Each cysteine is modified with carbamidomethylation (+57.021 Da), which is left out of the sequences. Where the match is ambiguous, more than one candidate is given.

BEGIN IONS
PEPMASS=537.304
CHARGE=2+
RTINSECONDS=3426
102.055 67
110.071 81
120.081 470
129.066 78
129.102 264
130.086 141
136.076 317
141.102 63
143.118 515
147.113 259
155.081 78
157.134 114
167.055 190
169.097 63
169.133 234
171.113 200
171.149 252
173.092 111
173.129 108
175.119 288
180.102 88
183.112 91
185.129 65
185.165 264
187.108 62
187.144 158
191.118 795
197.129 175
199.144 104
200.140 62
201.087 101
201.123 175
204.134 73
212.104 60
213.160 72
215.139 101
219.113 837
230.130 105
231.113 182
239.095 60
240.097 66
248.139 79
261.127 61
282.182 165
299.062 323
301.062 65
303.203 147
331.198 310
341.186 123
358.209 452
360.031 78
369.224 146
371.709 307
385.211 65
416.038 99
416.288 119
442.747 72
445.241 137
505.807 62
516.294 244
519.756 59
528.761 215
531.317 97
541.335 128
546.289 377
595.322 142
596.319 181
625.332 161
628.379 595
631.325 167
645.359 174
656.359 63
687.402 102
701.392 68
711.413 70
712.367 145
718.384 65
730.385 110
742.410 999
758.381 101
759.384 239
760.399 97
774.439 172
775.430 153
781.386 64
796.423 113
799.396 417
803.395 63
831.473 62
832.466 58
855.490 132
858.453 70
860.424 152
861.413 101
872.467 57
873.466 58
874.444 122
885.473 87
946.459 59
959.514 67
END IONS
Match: AFLPVTSPNK
ID confidence: 99%
Share of listed intensity explained: 33%
Bond coverage: 7 of 9
Protein: CD83 antigen (CD83, Q01151)
Residues: 183-192
Protein's organism: Homo sapiens
Explained peaks: 147.113 (y1) | 358.209 (y3) | 445.241 (y4) | 546.289 (y5) | 645.359 (y6) | 742.410 (y7) | 371.709 (y7^2) | 855.490 (y8) | 219.113 (b2) | 129.102 (y1-H2O) | 130.086 (y1-NH3) | 341.186 (y3-NH3) | 191.118 (a2) | 385.211 (int(PVTS)) | 120.081 (Imm-F)

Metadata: The origin of the sample is Homo sapiens. Experimental condition: strain: OSU-CLL; material: cells; treatment: alkyne-tagged analog 19; time: 2 h; extract: click-chemistry biotin azide streptavidin pull-down, tryptic digest. Cleavage enzyme: trypsin. These are HCD spectra acquired on Orbitrap Fusion Lumos.